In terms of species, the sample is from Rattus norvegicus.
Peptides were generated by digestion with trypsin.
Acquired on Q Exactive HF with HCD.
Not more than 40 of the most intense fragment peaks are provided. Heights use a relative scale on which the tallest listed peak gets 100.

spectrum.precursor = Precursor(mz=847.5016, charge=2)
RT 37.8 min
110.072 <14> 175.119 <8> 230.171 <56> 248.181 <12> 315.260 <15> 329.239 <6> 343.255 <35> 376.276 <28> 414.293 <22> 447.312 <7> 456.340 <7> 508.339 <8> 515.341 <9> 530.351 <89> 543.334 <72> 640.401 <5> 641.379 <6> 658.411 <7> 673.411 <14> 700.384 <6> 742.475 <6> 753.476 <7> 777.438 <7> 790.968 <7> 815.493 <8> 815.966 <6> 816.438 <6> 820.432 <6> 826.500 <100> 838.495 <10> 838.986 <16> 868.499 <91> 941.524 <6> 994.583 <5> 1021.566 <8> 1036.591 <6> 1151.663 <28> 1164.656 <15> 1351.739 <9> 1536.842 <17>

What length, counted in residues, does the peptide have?
The peptide is 12 residues long.

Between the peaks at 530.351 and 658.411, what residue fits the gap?
Here the gap is 128.060, a match for glutamine (Q) with its residue mass of 128.059.

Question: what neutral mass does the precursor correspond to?
The expression (m/z − 1.00728) × 2 evaluates to 1692.989 Da.

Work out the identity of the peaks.
376.276 [y1 +K(+229.16)], 530.351 [y3 +PG], 658.411 [y4 +Q], 826.500 [y6 +PA], 941.524 [y7 +D], 1151.663 [y9 +PL], 1351.739 [y11 +AE], 343.255 [b1 +(+229.16)-L], 414.293 [b2 +A], 543.334 [b3 +E], 753.476 [b5 +PL], 868.499 [b6 +D], 1036.591 [b8 +PA], 1164.656 [b9 +Q], 640.401 [y4-H2O], 641.379 [y4-NH3], 315.260 [a1], 515.341 [a3], 838.495 [precursor-H2O^2], 838.986 [precursor-NH3^2], 230.171 [intact tag]

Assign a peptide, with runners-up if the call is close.
1. (+229.16)-LAEPLDPAQPGK(+229.16) | 0.99

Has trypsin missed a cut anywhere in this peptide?
Missed cleavages: none.

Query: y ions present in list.
y1, y3, y4, y6, y7, y9 and y11.

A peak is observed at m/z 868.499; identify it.
m/z 868.499 = b6; the first 6 residues (LAEPLD), charge 1+.

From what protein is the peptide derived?
Cytoplasmic aconitate hydratase (Aco1, Q63270), residues 8 to 19.